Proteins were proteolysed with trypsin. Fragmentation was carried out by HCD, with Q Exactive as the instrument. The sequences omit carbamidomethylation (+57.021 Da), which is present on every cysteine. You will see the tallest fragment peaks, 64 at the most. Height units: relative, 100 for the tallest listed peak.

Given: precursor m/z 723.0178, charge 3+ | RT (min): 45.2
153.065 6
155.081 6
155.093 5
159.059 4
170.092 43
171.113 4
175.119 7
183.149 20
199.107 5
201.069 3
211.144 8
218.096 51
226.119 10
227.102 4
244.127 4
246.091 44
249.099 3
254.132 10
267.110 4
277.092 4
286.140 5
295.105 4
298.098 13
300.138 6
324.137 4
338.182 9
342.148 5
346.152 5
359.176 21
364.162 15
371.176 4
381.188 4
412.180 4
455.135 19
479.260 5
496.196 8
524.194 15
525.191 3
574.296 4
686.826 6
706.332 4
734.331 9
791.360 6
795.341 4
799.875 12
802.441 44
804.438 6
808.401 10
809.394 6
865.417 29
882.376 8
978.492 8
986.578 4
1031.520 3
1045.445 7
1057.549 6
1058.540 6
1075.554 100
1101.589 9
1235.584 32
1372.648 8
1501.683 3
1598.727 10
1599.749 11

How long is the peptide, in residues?
19 residues.

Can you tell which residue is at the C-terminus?
R (arginine).

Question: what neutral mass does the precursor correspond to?
Neutral mass: 2166.032 Da; formula: (m/z − 1.00728) × 3.

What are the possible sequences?
NMIPIPEHCPIGPTNTYGR
Est. probability: 99%

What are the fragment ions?
1075.554  y10
218.096  a2
246.091  b2
1235.584  y11
865.417  y8
359.176  b3
183.149  int(IP-CO)
524.194  int(PEHC)
364.162  int(PEH)
298.098  int(HC)
799.875  y14²⁺
1598.727  y14
808.401  y7
734.331  int(PIPEHC)
211.144  int(IP)
978.492  y9
1372.648  y12
175.119  y1
791.360  y7-NH3
686.826  y12²⁺
1058.540  y10-NH3
155.081  int(GP)
1057.549  y10-H2O
342.148  b3-NH3
199.107  int(PT)
346.152  int(PEH-H2O)
227.102  int(PE)
267.110  int(EH)
574.296  int(PIPEH)
371.176  int(CPI)
171.113  int(IG)
249.099  int(EH-H2O)
1501.683  y13

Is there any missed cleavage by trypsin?
It has none.

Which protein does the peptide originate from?
UDP-glucose 4-epimerase (MMYC01_205873, A0A175W562), residues 140 to 158.